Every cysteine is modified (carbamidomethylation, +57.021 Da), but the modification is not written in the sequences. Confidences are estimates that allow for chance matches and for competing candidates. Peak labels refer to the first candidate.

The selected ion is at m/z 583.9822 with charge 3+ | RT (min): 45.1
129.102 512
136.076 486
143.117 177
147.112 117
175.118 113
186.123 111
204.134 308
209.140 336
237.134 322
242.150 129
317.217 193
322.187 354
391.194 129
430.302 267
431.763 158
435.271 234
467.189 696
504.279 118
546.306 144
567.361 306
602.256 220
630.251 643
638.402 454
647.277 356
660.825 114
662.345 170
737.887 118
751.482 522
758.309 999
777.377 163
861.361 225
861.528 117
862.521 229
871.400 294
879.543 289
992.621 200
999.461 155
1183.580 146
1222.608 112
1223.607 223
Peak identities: 147.11 -> y(1) +K; 204.13 -> y(2) +G; 317.22 -> y(3) +L; 430.30 -> y(4) +L; 567.36 -> y(5) +H; 638.40 -> y(6) +A; 751.48 -> y(7) +I; 879.54 -> y(8) +Q; 992.62 -> y(9) +L; 237.13 -> b(2) +HV; 467.19 -> b(4) +DD; 630.25 -> b(5) +Y; 758.31 -> b(6) +Q; 871.40 -> b(7) +L; 999.46 -> b(8) +Q; 1183.58 -> b(10) +IA; 660.83 -> b(11)(2+) +H; 129.10 -> y(1)-H2O; 186.12 -> y(2)-H2O; 862.52 -> y(8)-NH3; 431.76 -> y(8)-NH3(2+); 209.14 -> a(2); 602.26 -> a(5); 242.15 -> int. QL; 322.19 -> int. IAH; 435.27 -> int. IAHL; 136.08 -> imm Y
Possible sequences: {"HVDDYQLQIAHLLGK": "very strong, 99%"}
Chemical formula: C79H124N22O23 | Explained intensity: 80% | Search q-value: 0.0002 | Protein match: ATP-dependent 6-phosphofructokinase (pfkA, B0MAK6) | Protein positions: 315-329 | Taxon: Anaerostipes caccae

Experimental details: Species listed for the study: Anaerostipes caccae and Pseudoramibacter alactolyticus. Sample details: material: cells; time: mid-exponential phase. Enzyme used for proteolysis: trypsin. Data were collected with HCD fragmentation on Q Exactive.